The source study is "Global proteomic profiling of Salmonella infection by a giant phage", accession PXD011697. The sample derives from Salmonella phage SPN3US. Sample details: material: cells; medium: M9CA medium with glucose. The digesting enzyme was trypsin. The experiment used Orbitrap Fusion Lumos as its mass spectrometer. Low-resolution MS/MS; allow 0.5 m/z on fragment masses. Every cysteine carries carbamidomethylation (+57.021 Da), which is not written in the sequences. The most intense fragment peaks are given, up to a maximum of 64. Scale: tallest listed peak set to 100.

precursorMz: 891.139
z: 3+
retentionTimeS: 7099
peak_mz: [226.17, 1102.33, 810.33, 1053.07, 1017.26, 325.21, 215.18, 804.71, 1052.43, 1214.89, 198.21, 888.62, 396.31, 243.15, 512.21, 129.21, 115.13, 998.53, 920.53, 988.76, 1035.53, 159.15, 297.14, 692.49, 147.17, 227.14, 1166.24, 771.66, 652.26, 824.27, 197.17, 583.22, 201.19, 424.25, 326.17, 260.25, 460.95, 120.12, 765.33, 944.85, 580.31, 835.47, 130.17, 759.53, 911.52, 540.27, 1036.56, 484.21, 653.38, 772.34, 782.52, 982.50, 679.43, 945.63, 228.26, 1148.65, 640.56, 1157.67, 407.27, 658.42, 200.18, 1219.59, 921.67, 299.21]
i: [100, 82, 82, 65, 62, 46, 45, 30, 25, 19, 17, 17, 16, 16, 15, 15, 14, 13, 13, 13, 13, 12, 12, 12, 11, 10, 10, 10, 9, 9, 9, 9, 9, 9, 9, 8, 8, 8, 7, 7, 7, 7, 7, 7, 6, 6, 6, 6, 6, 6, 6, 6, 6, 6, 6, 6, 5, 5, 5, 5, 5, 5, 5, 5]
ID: EIPQVAGSLEEALNALDLDREFLK with an M+1 precursor [high]
Mods: none; Elemental formula: C118H192N30O40; Intensity explained: 50%; Residues the ladder does not order: E1-I2, A12-N14, L18-D19, R20-E21
Fragment ions:
120.12  imm F
129.21  y1-H2O
147.17  y1
215.18  a2
243.15  b2
260.25  y2
407.27  y3
460.95  y7++
692.49  y5
759.53  y13++
765.33  b8-NH3
782.52  b8
810.33  y22+++
824.27  y14++
888.62  y15++
920.53  y7
921.67  y7 M+1
988.76  y17++
1017.26  y18++
1035.53  y8
1036.56  y8 M+1
1052.43  y19++
1102.33  y20++
1148.65  y9
1166.24  y21++
1214.89  y22++
1219.59  y10